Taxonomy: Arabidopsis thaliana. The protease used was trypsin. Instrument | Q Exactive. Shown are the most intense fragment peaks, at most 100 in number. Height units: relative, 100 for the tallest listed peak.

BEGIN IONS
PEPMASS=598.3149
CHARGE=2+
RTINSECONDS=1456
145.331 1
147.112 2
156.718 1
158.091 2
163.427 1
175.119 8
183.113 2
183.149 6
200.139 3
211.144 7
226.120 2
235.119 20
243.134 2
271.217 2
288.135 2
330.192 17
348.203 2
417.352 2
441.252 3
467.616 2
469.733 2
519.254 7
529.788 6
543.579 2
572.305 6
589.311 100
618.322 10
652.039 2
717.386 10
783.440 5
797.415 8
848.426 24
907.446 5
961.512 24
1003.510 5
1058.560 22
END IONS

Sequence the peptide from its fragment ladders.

The precursor at m/z 598.3149 with charge 2+ has a neutral mass of 1194.615 Da.

y series | from C-terminus | start H2O + H+ (19.018):
y1 175.119: +156.101 = R
y(n) 519.254: +344.135 = a gap (residues unknown)
y(n) 618.322: +99.068 = V
y(n) 717.386: +99.064 = V
y(n) 848.426: +131.040 = M
y(n) 961.512: +113.086 = L/I
y(n) 1058.560: +97.048 = P
Beyond the last y ion, up to the whole peptide (MH+): 137.06 = H

Reading from the N-terminal end, the b series starts at a proton (1.007):
b2 235.119: +234.112 = possibly A + Y, or F + S, or H + P
b3 348.203: +113.084 = L/I

The steps fix HPLMVV(344.135 Da)R, where a mass stands for residues that they leave open. L is written for L/I.

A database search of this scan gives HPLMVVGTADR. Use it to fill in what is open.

344.135: GTAD, 344.133 by calculation
The peptide's calculated mass is 1194.618 Da.

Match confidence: 99%
Fragment assignments: y1-NH3 (158.091), y1 (175.119), PL-CO internal (183.149), PL internal (211.144), b2 (235.119), b3-H2O (330.192), b3 (348.203), PLMV internal (441.252), y5 (519.254), y10++ (529.788), precursor-H2O++ (589.311), y6 (618.322), y7 (717.386), y8 (848.426), y9 (961.512), b10-H2O (1003.510), y10 (1058.560)